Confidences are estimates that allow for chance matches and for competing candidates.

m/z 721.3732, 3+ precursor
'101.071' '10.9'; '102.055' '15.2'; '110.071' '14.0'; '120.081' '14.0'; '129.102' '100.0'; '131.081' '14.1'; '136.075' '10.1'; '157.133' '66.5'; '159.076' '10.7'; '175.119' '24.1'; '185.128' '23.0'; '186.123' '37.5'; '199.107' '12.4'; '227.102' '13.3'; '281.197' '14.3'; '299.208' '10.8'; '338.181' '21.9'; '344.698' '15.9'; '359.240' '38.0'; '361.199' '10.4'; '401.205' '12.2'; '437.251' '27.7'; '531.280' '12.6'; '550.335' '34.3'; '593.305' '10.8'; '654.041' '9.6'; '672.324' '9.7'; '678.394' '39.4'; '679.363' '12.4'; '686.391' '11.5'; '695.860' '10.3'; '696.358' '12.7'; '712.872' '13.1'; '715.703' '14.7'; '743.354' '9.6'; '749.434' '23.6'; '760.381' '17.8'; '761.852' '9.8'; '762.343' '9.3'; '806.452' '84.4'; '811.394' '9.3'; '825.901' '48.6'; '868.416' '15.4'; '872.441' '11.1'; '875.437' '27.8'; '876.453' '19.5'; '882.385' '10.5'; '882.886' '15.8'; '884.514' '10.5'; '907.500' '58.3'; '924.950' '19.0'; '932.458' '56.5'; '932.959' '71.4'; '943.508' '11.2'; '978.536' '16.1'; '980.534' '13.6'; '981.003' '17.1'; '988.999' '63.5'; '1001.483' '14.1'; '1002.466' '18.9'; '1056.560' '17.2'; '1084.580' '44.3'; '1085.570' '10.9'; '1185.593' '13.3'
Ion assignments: y8^2 (531.280), y11^2 +SLE (695.860), y12^2 +E (760.381), y13^2 +M (825.901), y14^2 +V (875.437), y15^2 +N (932.458), y16^2 +L (988.999), b2 +GK (186.123), b3 +L (299.208), y1-H2O (129.102), b3-H2O (281.197), prec-NH3^3 (715.703), imm E (102.055), y11^2 iso1 (696.358), y15^2 iso1 (932.959)
Leading candidate: GKLNVMESLEERMENVRK - high
Modifications: none
Share of listed intensity explained: 35%
Source protein: Cytidyltransferase-related domain protein (Amuc_1747, B2UMK9)
Location: 45-62
Neutral mass: 2161.098 Da
Order not fixed by the main ion series: G1-K2, S8-E10, E11-K18
Apparently also in the isolation window: AIDTLKLEGDEATGAQIVYR [z=3] - y1 (175.119), b2 (185.128), y2 (338.181), b4 (401.205), y3 (437.251), y4 (550.335), y5 (678.394), y6 (749.434), y7 (806.452), b8 (884.514), y8 (907.500), y9 (978.536), b10 (1056.560), b11 (1185.593)

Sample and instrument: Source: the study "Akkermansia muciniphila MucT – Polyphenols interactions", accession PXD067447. Taxonomy: Akkermansia muciniphila ATCC BAA-835. Sample conditions: strain: MucT (ATCC BAA-835); material: cells; medium: basal medium; treatment: vehicle control; time: 21 h. Enzyme: trypsin. MS/MS on Orbitrap Exploris 480, fragmentation by HCD.